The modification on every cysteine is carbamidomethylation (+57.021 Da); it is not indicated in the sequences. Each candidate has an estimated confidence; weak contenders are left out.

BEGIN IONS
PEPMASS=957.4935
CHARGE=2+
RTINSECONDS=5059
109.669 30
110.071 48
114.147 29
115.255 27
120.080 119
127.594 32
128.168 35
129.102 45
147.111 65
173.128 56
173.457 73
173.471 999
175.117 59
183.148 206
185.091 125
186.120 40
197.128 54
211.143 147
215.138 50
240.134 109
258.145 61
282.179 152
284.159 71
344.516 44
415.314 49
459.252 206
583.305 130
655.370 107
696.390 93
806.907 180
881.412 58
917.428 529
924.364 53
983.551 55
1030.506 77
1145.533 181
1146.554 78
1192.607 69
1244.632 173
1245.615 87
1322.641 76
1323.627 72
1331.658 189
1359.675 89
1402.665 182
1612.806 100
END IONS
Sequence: TTVPIASVDIPSGWDVEK
Probability: 90%
Formula: C86H136N20O29; Theoretical neutral mass: 1912.9782 Da; Mass error: -3.0 ppm; Matched intensity: 38%; Bonds covered: 7 of 17; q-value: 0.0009; Measured neutral mass: 1912.972 Da; Residues the ladder does not order: T1-V3, P4-I5, S7-V8, P11-E17
Fragment matches:
- y1, 147.111
- y8, 917.428
- y9, 1030.506
- y10, 1145.533
- y12, 1331.658
- y13, 1402.665
- y15, 1612.806
- y15²⁺, 806.907
- y1-H2O, 129.102
- y2-H2O, 258.145
- b2-H2O, 185.091
- b3-H2O, 284.159
- internal PIA, 282.179
- internal PIASVD, 583.305

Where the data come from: This sample is of Labeo rohita origin. Conditions of this sample: material: intestine tissue; treatment: vehicle (PBS injection); time: 48 hours post infection. Cleavage enzyme: trypsin. Instrument: Orbitrap Fusion, HCD.